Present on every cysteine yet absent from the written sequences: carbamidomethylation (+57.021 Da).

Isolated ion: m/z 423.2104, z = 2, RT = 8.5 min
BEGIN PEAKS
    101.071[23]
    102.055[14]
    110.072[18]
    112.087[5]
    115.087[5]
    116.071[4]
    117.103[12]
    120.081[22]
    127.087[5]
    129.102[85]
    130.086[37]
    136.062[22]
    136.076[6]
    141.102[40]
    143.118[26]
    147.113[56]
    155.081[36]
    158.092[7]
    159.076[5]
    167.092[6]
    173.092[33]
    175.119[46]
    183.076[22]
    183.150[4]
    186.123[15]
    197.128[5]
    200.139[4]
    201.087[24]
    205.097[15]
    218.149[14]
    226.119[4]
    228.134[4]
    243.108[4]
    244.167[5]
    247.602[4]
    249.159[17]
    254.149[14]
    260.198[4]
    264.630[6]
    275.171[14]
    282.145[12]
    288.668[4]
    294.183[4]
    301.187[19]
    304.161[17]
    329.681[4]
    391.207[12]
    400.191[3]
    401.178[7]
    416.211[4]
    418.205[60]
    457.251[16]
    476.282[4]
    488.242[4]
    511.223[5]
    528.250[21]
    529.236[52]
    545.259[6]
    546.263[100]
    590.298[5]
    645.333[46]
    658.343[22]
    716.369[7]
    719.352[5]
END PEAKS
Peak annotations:
101.07,imm. Q
102.06,a1+
112.09,imm. R-NH3
158.09,y1-NH3+
173.09,a2+
175.12,y1+
183.08,b2-H2O+
200.14,int VQ-CO
201.09,b2+
228.13,int VQ
243.11,int QN
264.63,y4-H2O++
282.15,b3-H2O+
304.16,y2+
400.19,y3-H2O+
401.18,y3-NH3+
418.21,y3+
528.25,y4-H2O+
529.24,y4-NH3+
546.26,y4+
645.33,y5+
716.37,y6+
Assignment: EAVQNER (99%)
Calculated mass: 844.4039 Da
Explained intensity: 46%
Backbone bonds with an ion: 6 of 6
Order taken from the database: none

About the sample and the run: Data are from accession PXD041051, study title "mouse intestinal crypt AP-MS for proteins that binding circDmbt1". The sample derives from Mus musculus. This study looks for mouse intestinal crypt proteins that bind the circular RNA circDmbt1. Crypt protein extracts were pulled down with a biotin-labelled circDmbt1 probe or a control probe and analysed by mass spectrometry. Proteins were cut into peptides with trypsin. Recorded with HCD fragmentation (instrument: Q Exactive).